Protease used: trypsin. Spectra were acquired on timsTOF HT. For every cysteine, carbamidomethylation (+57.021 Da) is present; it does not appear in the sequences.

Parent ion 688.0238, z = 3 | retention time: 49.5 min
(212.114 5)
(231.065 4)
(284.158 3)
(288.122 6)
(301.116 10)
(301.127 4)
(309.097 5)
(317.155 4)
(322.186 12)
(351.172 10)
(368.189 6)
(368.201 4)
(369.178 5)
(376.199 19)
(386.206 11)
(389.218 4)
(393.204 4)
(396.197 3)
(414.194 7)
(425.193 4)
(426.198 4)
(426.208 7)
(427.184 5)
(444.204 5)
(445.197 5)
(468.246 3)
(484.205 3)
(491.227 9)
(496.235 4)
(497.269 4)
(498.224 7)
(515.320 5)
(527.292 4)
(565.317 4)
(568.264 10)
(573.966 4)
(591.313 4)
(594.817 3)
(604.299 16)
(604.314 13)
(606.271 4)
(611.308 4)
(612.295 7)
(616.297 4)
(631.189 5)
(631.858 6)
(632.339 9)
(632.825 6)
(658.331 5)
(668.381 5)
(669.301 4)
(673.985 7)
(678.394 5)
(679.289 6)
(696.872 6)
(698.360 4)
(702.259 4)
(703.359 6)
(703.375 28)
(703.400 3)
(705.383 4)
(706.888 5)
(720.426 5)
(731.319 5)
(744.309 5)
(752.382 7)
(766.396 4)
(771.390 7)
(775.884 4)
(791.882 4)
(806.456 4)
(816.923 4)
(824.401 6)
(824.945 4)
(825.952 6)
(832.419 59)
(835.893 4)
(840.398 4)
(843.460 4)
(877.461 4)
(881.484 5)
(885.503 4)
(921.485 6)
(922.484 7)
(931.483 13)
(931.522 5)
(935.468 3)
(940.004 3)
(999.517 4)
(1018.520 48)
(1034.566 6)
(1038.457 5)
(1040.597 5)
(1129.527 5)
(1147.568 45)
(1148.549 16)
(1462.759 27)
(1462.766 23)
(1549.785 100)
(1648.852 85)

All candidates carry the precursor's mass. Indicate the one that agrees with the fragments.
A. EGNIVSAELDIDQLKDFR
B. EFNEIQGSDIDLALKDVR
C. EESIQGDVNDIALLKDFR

Best fit: A
b and y ions matched in the spectrum: 13 for A, 1 for B and 3 for C.

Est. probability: 99%
Assigned peaks: 1549.785 y_13, 1648.852 y_14, 1462.759 y_12, 322.186 y_2, 386.206 a_4, 301.116 b_3, 414.194 b_4, 922.484 y_7 iso1, 288.122 internal SAE, 921.485 y_7, 1034.566 y_8, 881.484 y_15++, 678.394 y_5, 565.317 y_4, 766.396 y_13-H2O++, 824.945 y_14++, 806.456 y_6, 496.235 b_5-NH3, 935.468 b_17-H2O++
Probably mixed in: NIESVEVIDGSGR, 2+, precursor 687.85. Ions: 703.375 y_7, 771.390 b_7, 832.419 y_8, 931.483 y_9, 1018.520 y_10, 1147.568 y_11